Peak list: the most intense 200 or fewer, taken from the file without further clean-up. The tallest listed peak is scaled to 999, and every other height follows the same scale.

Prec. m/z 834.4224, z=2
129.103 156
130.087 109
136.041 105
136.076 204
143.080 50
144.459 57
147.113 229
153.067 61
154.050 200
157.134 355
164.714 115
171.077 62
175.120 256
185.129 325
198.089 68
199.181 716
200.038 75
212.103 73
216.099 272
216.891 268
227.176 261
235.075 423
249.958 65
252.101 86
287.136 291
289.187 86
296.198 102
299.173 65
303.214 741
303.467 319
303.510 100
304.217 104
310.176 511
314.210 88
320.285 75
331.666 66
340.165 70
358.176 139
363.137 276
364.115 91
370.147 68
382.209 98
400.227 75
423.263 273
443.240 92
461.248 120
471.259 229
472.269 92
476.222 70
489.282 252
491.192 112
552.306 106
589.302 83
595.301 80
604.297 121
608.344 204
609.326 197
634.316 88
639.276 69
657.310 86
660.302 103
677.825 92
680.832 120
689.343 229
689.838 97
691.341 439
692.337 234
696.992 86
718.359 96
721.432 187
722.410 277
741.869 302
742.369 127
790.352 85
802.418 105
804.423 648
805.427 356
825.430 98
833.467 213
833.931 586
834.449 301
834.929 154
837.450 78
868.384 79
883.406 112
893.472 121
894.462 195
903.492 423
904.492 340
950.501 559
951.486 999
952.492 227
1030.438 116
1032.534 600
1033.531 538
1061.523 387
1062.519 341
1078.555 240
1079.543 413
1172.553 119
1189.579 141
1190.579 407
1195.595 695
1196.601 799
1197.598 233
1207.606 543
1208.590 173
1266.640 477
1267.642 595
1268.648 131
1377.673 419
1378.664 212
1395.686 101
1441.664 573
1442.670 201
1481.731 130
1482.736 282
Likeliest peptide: IISM(ox)QQGGDLGQ(deam)IYK
Confidence in the match: good
Lower-ranked matches: nothing close
Modifications: oxidation on M4 and deamidation on Q12
Formula: C72H118N18O25S
Theoretical neutral mass: 1666.8236 Da
Error: +4.0 ppm
Bond coverage: 13 of 14
From protein: Arginine kinase 1 (Argk1, P48610)
Protein's organism: Drosophila melanogaster
Stretches of unproven order: none
Ions assigned:
ion	m/z
y1-H2O	129.10
y1-NH3	130.09
imm. Y	136.08
y1	147.11
a2	199.18
b2	227.18
b3-H2O	296.20
y2	310.18
b3	314.21
internal SM(ox)Q	363.14
y3	423.26
b4-H2O	443.24
b4	461.25
internal ISM(ox)Q	476.22
internal SM(ox)QQ	491.19
y4	552.31
b5	589.30
y11-H2O^2+	595.30
y11^2+	604.30
y5	609.33
y12^2+	677.83
y6	722.41
precursor-H2O^2+	825.43
y7	837.45
y8	894.46
y9	951.49
y9 13C	952.49
y10-H2O	1061.52
y10-H2O 13C	1062.52
y10	1079.54
y11-H2O	1189.58
y11-NH3	1190.58
y11	1207.61
y13-CH4SO	1377.67
y13-CH4SO 13C	1378.66
y13	1441.66
y13 13C	1442.67

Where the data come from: Organism(s): Drosophila melanogaster. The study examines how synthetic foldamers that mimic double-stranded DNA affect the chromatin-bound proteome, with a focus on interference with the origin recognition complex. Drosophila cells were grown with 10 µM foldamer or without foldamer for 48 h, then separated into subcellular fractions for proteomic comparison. Cells were separated with a subcellular protein fractionation kit with an adapted MNase step, then digested by iST with SP3. Peptides were run on nanoLC C18 with a 50-min gradient and DDA on a Q Exactive HF or Orbitrap Exploris 480. Experimental condition: material: cultured cells; medium: Schneider's Drosophila medium; time: 48 h. Proteins were cut into peptides with trypsin. Spectra were acquired by HCD fragmentation; the instrument was Q Exactive HF.